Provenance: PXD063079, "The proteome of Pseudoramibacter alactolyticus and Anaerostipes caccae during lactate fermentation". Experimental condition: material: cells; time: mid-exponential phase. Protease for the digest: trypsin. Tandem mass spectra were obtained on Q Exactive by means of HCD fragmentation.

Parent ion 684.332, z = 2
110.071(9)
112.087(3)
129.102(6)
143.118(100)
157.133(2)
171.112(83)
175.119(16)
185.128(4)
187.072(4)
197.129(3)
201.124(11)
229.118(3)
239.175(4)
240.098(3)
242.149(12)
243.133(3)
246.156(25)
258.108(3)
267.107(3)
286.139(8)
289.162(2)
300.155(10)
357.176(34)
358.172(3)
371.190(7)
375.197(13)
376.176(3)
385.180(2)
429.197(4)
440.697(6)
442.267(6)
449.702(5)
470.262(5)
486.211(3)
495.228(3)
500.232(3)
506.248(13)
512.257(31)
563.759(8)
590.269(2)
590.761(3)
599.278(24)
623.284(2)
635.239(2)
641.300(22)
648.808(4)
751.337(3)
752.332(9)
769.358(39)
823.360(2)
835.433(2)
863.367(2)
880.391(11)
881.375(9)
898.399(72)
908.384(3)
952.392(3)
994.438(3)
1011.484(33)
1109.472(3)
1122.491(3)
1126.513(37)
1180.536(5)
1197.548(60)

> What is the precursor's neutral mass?
It is 1366.649 Da, since (m/z − 1.00728) × 2 gives that value.

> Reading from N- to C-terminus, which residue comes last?
Arginine (R)

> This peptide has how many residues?
Its length is 12 residues.

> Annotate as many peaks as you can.
immonium H 110.071; immonium R-NH3 112.087; a2 143.118; b2 171.112; y1 175.119; AD internal 187.072; DI-CO internal 201.124; DI internal 229.118; EQ-H2O internal 240.098; b3 242.149; IE internal 243.133; y2 246.156; EQ internal 258.108; EH internal 267.107; VAD internal 286.139; ADI internal 300.155; b4 357.176; y3-NH3 358.172; IEQ internal 371.190; y3 375.197; y6-H2O++ 376.176; y6++ 385.180; ADIE internal 429.197; y7-H2O++ 440.697; a5 442.267; y7++ 449.702; b5 470.262; y4-NH3 495.228; IEQE internal 500.232; y8++ 506.248; y4 512.257; y9++ 563.759; y10-H2O++ 590.269; y10-NH3++ 590.761; y10++ 599.278; y5-H2O 623.284; y5 641.300; y11++ 648.808; y6-NH3 752.332; y6 769.358; y7-H2O 880.391; y7-NH3 881.375; y7 898.399; y8 1011.484; y9 1126.513; y10 1197.548

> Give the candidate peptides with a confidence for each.
  AVADIEQEHEAR (99%)

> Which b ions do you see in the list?
b2, b3, b4 and b5.